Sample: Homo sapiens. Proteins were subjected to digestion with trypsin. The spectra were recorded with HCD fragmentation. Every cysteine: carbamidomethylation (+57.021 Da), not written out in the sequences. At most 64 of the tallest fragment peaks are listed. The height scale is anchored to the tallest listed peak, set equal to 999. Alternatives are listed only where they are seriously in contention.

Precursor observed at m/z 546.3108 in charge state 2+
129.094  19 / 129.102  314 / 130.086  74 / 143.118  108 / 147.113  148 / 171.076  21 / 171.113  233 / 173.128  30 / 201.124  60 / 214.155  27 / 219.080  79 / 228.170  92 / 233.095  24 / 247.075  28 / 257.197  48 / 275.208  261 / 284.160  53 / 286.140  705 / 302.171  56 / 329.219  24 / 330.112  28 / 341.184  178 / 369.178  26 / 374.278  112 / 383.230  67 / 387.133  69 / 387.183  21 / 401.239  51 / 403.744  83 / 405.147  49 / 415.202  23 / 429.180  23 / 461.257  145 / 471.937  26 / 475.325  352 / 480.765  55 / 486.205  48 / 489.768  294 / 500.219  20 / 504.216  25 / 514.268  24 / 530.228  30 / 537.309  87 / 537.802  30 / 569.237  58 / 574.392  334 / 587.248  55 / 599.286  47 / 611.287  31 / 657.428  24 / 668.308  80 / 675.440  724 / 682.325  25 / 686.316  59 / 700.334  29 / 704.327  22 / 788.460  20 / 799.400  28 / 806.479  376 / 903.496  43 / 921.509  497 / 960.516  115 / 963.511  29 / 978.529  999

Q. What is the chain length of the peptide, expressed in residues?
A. A total of 10 residues.

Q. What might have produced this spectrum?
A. LGN(+0.98)MTVTVKK
Conf.: 0.99
Alternatives: none

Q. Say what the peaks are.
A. y1-H2O 129.102, y1-NH3 130.086, a2 143.118, y1 147.113, b2 171.113, internal TV-CO 173.128, internal TV 201.124, internal N(+0.98)M-CO 219.080, internal VK 228.170, internal MT 233.095, internal N(+0.98)M 247.075, y2-H2O 257.197, y2 275.208, internal TVT-H2O 284.160, b3 286.140, internal TVT 302.171, y6-H2O++ 329.219, y3 374.278, internal TVTV 401.239, y7++ 403.744, internal GN(+0.98)MT 405.147, y8++ 461.257, y4 475.325, y9-H2O++ 480.765, y9++ 489.768, b5-H2O 500.219, parent-H2O++ 537.309, parent-NH3++ 537.802, y5 574.392, b6-H2O 599.286, y6-H2O 657.428, y6 675.440, b7-H2O 700.334, b8-H2O 799.400, y7 806.479, y8-H2O 903.496, y8 921.509, y9-H2O 960.516, y9 978.529

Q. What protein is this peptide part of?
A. Uronyl 2-sulfotransferase (UST, Q9Y2C2), residues 317 to 326.